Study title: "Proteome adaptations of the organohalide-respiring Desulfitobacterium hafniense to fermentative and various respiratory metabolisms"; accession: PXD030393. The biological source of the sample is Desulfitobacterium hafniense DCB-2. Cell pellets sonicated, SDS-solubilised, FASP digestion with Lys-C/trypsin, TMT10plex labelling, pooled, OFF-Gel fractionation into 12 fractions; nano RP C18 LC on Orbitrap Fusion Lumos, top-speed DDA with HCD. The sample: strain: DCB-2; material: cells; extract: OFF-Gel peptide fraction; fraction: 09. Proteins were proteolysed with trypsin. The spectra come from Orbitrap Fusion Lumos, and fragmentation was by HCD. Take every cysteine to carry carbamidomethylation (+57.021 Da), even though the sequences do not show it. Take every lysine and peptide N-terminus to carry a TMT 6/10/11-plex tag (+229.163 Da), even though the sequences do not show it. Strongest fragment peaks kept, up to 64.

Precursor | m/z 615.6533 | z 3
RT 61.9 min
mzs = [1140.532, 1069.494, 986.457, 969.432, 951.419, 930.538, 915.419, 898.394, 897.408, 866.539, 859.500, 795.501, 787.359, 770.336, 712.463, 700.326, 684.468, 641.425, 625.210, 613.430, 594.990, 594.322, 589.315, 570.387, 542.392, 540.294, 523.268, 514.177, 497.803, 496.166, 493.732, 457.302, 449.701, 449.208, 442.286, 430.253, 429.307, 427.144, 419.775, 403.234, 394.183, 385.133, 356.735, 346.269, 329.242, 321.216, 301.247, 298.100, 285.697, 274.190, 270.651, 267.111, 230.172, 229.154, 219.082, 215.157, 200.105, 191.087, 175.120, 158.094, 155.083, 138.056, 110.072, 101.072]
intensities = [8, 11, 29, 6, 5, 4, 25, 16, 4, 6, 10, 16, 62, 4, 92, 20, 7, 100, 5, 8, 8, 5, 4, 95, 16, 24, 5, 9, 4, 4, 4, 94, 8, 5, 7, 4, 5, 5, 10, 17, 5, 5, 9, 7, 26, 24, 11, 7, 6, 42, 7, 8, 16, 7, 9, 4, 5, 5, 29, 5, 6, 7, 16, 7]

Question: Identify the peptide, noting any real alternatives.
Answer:
  VQLAAM(ox)AQSCHEVR (99%)

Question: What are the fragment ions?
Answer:
m/z 101.072: Imm-Q
m/z 110.072: Imm-H
m/z 158.094: y1-NH3
m/z 175.120: y1
m/z 191.087: int AM(ox)-CO
m/z 200.105: int AQ
m/z 219.082: int AM(ox)
m/z 230.172: whole tag
m/z 267.111: int HE
m/z 270.651: y4++
m/z 274.190: y2
m/z 298.100: int CH
m/z 301.247: a1
m/z 329.242: b1
m/z 385.133: int SCH
m/z 394.183: y6++
m/z 403.234: y3
m/z 427.144: int CHE
m/z 429.307: a2
m/z 449.208: y7-H2O++
m/z 449.701: y7-NH3++
m/z 457.302: b2
m/z 493.732: y8++
m/z 514.177: int SCHE
m/z 523.268: y4-NH3
m/z 540.294: y4
m/z 542.392: a3
m/z 570.387: b3
m/z 594.322: precursor-CH4SO+++
m/z 613.430: a4
m/z 641.425: b4
m/z 684.468: a5
m/z 700.326: y5
m/z 712.463: b5
m/z 770.336: y6-NH3
m/z 787.359: y6
m/z 795.501: b6-CH4SO
m/z 859.500: b6
m/z 866.539: b7-CH4SO
m/z 897.408: y7-H2O
m/z 898.394: y7-NH3
m/z 915.419: y7
m/z 930.538: b7
m/z 969.432: y8-NH3
m/z 986.457: y8
m/z 1069.494: y9-CH4SO
m/z 1140.532: y10-CH4SO

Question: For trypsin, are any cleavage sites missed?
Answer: No.

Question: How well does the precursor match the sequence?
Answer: The m/z calculates to 615.6485, so the error is +7.8 ppm.

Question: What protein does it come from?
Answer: Adenosylhomocysteinase (ahcY, B8G010), residues 314 to 327.